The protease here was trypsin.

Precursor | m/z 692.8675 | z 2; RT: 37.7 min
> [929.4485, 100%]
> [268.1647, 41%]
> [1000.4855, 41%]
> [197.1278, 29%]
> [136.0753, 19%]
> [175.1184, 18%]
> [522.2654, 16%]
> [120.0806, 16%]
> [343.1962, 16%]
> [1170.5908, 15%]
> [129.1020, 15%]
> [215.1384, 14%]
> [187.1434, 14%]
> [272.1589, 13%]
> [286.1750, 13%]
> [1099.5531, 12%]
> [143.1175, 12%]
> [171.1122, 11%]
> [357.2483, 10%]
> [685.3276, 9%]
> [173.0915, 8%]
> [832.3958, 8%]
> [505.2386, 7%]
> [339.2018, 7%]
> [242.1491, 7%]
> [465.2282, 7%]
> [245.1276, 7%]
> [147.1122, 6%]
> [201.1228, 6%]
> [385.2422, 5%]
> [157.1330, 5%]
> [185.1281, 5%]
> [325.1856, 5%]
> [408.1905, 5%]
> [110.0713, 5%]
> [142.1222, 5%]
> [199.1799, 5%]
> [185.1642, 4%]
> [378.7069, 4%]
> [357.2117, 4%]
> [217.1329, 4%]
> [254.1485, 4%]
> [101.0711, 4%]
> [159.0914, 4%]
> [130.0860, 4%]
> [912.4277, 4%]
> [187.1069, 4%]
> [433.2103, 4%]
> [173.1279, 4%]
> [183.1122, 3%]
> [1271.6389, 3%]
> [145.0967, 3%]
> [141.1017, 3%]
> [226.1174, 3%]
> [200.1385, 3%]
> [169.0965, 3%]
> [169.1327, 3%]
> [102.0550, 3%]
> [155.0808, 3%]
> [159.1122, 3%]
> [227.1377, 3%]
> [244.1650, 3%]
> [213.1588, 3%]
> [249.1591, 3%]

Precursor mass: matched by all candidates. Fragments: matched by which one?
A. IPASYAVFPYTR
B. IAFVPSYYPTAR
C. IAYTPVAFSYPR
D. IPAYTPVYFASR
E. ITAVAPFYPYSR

ITAVAPFYPYSR, choice E.

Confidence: near certain
Peak labels: immonium F (120.0806), immonium Y (136.0753), int(AP-CO) (141.1017), int(AV-CO) (143.1175), int(TA-CO) (145.0967), int(TA-H2O) (155.0808), int(AP) (169.0965), int(AV) (171.1122), int(TA) (173.0915), y1 (175.1184), a2 (187.1434), b2-H2O (197.1278), b2 (215.1384), int(PF-CO) (217.1329), int(AVA) (242.1491), int(PF) (245.1276), int(TAV-H2O) (254.1485), b3-H2O (268.1647), int(TAV) (272.1589), b3 (286.1750), int(AVAP) (339.2018), int(TAVA) (343.1962), a4 (357.2483), b4 (385.2422), y3-NH3 (408.1905), y7^2 (465.2282), y4-NH3 (505.2386), y4 (522.2654), y5 (685.3276), y6 (832.3958), y7-NH3 (912.4277), y7 (929.4485), y8 (1000.4855), y9 (1099.5531), y10 (1170.5908), y11 (1271.6389)